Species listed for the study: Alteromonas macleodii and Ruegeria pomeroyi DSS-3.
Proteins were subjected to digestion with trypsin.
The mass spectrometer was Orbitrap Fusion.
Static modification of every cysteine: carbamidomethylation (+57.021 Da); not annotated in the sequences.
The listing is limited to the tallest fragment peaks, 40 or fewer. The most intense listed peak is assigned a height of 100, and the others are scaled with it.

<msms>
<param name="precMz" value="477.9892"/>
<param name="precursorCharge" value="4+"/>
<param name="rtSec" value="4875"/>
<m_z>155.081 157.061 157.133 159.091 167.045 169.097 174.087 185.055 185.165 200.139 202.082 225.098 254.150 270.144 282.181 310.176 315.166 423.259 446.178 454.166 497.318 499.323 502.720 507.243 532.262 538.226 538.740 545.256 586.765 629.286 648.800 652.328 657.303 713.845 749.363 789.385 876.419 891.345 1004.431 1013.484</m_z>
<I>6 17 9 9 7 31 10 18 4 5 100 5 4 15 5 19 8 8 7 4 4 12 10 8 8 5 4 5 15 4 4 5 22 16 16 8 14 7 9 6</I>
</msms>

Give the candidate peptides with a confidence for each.
* SNIPALGGWHSHNDLYK - 99%

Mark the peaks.
202.082 = b2, 169.097 = internal PA, 657.303 = y11²⁺, 310.176 = y2, 185.055 = b2-NH3, 749.363 = y13²⁺, 713.845 = y12²⁺, 876.419 = y7, 174.087 = a2, 159.091 = imm. W, 532.262 = y14³⁺, 507.243 = y8²⁺, 789.385 = y6, 315.166 = b3, 423.259 = y3, 1013.484 = y8, 282.181 = internal IPA, 652.328 = y5, 225.098 = internal HS, 454.166 = internal SHND

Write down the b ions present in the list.
b2 and b3.